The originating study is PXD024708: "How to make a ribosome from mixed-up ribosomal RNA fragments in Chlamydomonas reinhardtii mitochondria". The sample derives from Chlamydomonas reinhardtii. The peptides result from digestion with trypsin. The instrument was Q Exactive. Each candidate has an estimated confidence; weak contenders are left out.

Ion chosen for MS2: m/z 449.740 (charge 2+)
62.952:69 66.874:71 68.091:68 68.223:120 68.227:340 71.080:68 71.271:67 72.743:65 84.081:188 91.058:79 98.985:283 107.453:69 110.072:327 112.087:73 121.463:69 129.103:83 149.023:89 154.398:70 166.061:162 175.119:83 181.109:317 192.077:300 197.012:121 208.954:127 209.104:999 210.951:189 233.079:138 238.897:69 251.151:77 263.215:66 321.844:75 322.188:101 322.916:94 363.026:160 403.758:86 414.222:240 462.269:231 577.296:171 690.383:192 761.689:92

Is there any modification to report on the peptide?
None to report.

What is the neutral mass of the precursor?
897.465 Da, where the mass equals 2 times (m/z − 1.00728).

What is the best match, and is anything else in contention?
AHLDSLSR
Est. probability: 99%
Other possibilities: none

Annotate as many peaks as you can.
y1 175.119; y4 462.269; y5 577.296; y6 690.383; y7 2+ 414.222; b2 209.104; b3 322.188; a2 181.109; internal-HL 251.151; immonium H 110.072; immonium R-NH3 112.087

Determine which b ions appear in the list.
b2 and b3.

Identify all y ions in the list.
y1, y4, y5, y6 and y7.

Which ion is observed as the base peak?
The ion b2 gives the peak at m/z 209.104; it corresponds to the first 2 residues (AH), charge 1+.